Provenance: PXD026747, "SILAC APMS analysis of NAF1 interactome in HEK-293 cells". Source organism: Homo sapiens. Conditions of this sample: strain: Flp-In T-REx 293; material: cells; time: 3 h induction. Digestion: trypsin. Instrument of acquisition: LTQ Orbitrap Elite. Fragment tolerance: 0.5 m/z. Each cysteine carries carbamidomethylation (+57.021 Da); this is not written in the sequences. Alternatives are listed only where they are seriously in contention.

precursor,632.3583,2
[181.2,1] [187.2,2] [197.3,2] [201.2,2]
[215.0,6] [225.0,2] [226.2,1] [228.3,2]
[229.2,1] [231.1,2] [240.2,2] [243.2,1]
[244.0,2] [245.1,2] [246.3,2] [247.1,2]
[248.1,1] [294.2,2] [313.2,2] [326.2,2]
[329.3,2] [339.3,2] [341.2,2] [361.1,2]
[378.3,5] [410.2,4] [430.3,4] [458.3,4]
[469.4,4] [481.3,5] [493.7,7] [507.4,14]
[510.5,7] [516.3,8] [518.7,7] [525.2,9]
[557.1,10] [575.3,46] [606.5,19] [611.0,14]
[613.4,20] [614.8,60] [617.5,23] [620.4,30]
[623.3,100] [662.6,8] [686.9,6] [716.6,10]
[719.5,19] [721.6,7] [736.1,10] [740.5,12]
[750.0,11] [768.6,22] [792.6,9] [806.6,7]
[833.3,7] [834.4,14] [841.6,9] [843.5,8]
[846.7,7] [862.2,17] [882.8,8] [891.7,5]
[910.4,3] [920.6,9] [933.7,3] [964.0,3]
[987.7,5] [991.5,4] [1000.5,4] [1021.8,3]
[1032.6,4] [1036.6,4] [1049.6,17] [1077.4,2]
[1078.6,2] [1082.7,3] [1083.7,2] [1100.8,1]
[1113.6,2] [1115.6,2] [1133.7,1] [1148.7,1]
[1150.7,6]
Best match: ITENSIVENLK[Label:2H(4)]
Confidence: 0.99
Elemental formula: C54H90[2H]4N14O20 | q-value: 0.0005 | Source protein: Unconventional myosin-Ie (MYO1E, Q12965) | Organism: Homo sapiens | Observed mass: 1262.702 Da | Order not fixed by the main ion series: none
Peak assignments: 378.3 y3; 430.3 a4; 458.3 b4; 507.4 y4; 606.5 y5; 623.3 precursor-H2O(2+); 719.5 y6; 740.5 b7-NH3; 806.6 y7; 920.6 y8; 1000.5 b9; 1032.6 y9-NH3; 1049.6 y9; 1113.6 b10; 1150.7 y10